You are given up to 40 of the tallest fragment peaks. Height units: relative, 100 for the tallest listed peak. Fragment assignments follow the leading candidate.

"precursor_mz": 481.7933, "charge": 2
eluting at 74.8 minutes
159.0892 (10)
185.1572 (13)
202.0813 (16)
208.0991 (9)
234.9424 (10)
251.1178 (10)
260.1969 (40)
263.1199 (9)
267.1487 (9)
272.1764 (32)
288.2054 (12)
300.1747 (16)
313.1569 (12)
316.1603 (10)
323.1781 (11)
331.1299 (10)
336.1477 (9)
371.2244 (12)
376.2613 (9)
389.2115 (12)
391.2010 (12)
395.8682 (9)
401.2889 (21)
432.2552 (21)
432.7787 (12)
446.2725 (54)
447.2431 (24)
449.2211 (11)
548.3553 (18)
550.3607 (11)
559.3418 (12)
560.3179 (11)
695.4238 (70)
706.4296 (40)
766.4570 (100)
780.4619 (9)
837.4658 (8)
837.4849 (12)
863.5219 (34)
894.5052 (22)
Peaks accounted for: y2 +LR (288.2054); y3 +I (401.2889); y4 +F (548.3553); y5 +F (695.4238); y6 +A (766.4570); y7 +P (863.5219); y7++ (432.2552)
Ranked matches:
1) VPAFFILR, 99%
Mods: none
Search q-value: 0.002
Protein: Solute carrier organic anion transporter family member 1A4 (Slco1a4, O35913)
Residues: 613-620
Observed mass: 961.572 Da
Cleavage: one end was not made by the enzyme
Order taken from the database: L7-R8

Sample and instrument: Sample from Rattus norvegicus. Experimental condition: strain: Sprague-Dawley; material: liver tissue. Proteolysis was carried out with trypsin. Mass spectrometer used: impact II.